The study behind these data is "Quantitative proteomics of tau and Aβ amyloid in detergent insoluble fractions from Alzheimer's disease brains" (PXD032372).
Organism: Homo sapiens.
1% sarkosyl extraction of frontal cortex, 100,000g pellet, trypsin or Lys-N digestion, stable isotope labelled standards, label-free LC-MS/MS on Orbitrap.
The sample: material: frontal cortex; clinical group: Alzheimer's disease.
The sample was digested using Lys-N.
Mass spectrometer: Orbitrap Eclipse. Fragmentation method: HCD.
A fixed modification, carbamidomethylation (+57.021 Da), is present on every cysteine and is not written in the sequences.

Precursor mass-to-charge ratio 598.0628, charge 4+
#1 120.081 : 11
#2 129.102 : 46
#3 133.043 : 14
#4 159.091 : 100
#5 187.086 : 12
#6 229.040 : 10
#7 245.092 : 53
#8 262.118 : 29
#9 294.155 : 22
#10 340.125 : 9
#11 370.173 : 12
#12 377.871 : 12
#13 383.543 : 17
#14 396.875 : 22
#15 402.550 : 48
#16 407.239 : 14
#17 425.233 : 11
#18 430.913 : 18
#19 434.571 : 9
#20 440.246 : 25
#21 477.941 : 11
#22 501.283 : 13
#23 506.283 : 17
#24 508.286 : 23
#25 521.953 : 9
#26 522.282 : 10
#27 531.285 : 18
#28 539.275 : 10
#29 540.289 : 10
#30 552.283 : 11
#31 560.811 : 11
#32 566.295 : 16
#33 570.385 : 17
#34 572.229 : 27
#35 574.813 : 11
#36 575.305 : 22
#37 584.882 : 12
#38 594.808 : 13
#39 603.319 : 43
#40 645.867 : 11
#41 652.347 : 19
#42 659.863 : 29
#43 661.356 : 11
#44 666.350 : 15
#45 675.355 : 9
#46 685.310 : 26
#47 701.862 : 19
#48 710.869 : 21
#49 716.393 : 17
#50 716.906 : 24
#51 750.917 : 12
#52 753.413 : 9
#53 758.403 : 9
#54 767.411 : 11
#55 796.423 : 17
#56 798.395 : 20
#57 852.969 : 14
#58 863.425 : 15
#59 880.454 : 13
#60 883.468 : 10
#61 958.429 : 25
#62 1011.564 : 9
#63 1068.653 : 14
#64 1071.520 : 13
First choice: KELERGVAGAHGLLCLLSDHVD - 90%
PTMs: only the fixed ones
Elemental formula: C102H169N31O33S
Bond coverage: 9 of 21
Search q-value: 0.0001
Organism: Homo sapiens
Observed mass: 2388.222 Da
Peaks accounted for: 402.550 = b12 3+ | 603.319 = b12 2+ | 659.863 = b13 2+ | 572.229 = y5 | 685.310 = y6 | 958.429 = y8 | 440.246 = b13 3+ | 798.395 = y7 | 531.285 = b15 3+ | 383.543 = b11 3+ | 506.283 = b10 2+ | 796.423 = b15 2+ | 566.295 = b11-NH3 2+ | 852.969 = b16 2+ | 133.043 = immonium C(cam) | 1071.520 = y9 | 594.808 = b12-NH3 2+ | 370.173 = y3 | 574.813 = b11 2+ | 477.941 = b14 3+ | 1011.564 = b10 | 340.125 = int(SDH)